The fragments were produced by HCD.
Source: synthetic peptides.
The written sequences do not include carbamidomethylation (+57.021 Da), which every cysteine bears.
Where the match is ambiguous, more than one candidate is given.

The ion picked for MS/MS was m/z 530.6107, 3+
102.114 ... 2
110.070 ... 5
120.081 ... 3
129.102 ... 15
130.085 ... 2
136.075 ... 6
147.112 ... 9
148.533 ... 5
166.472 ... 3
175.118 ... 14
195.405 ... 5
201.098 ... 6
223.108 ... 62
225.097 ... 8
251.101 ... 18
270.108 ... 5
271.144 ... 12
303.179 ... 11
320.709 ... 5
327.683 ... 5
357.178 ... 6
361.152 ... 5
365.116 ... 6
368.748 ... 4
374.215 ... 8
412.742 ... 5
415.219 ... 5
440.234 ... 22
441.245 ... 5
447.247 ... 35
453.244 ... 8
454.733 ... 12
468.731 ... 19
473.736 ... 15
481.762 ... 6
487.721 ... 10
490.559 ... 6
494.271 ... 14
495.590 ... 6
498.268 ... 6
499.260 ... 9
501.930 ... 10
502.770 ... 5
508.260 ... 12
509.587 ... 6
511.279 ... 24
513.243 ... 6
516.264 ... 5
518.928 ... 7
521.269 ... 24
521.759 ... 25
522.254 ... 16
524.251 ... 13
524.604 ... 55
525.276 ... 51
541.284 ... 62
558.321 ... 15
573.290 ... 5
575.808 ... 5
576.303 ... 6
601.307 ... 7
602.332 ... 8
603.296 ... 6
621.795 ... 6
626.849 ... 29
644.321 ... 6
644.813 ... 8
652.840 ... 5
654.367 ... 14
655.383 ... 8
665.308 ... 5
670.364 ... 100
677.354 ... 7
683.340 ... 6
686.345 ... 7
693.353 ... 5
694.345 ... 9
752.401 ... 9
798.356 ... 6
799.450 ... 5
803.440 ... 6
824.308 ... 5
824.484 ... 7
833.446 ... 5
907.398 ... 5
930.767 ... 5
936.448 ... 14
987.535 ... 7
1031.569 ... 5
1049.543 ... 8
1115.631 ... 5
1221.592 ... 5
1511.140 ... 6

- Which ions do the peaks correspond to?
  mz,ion
175.118,y1 +R
303.179,y2 +Q
440.234,y3 +H
541.284,y4 +T
271.144,y4^2
654.367,y5 +I
327.683,y5^2
824.484,y7 +GL
412.742,y7^2
987.535,y8 +Y
494.271,y8^2
1115.631,y9 +K
558.321,y9^2
626.849,y10^2 +H
670.364,y11^2 +S
447.247,y11^3
251.101,b2 +SY
603.296,b5 +SHK
936.448,b8 +YGL
468.731,b8^2
1049.543,b9 +I
525.276,b9^2
575.808,b10^2 +T
644.321,b11^2 +H
524.251,y4-NH3
516.264,b9-H2O^2
223.108,a2
524.604,prec-H2O^3
225.097,internal-SH
110.070,H immonium
136.075,Y immonium

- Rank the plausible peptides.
  * SYSHKYGLITHQR - near certain, 99%